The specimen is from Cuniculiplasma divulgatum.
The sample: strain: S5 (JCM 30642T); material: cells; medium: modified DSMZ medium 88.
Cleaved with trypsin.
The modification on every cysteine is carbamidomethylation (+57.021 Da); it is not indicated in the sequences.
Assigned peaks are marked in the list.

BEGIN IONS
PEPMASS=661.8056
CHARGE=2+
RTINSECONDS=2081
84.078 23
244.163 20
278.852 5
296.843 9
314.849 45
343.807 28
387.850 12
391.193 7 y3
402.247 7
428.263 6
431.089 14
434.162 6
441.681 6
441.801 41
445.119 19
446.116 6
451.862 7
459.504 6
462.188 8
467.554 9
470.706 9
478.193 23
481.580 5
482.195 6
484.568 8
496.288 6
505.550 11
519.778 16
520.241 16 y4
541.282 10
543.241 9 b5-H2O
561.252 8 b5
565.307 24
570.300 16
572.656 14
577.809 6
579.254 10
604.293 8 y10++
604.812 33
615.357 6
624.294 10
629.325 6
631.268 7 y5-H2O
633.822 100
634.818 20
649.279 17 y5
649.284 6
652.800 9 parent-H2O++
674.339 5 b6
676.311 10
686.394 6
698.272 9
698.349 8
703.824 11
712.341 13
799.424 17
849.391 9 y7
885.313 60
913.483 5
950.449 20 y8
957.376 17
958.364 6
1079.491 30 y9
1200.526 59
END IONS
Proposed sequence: DKETSIEETDR
Match probability: 90%
Modifications: none; Formula: C52H87N15O25; Matched intensity: 15%; Bond coverage: 8 of 10; Protein match: Glyceraldehyde-3-phosphate dehydrogenase (gap, A0A1N5SRL4); Stretches of unproven order: T9-R11